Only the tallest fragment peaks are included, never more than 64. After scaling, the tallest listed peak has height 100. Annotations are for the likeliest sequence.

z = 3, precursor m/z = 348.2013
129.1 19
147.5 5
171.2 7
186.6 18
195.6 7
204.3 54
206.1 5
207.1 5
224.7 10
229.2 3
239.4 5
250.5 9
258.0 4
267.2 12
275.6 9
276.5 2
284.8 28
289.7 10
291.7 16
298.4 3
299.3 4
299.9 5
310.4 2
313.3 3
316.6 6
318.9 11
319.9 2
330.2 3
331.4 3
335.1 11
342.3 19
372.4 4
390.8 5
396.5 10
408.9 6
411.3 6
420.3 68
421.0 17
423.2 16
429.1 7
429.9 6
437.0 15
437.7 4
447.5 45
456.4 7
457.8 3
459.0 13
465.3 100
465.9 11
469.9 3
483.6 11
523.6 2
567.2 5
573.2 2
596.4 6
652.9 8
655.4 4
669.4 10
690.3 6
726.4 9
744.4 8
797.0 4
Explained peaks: 465.3: y10++ | 420.3: b9++ | 204.3: y2 | 447.5: y5 | 437.0: y9++ | 483.6: b5 | 396.5: b4 | 744.4: y8 | 171.2: b2 | 372.4: y4-H2O
Proposed sequence: LGKPSLGADGK
Confidence: 99%
Next best: none found
PTMs: none
Chemical formula: C45H79N13O15
Theoretical neutral mass: 1041.5819 Da
Error: +0.2 ppm
Bond coverage: 7 of 10
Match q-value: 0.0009
Measured neutral mass: 1041.582 Da

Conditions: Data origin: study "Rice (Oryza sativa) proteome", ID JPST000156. The analysed material came from Oryza sativa. Recorded for this sample: material: undifferentiated cultured cells; extract: tryptic digest; fraction: SCX fraction 2. The digest was prepared with trypsin. Recorded on LTQ Orbitrap. MS2 resolution: low (0.5 m/z tolerance).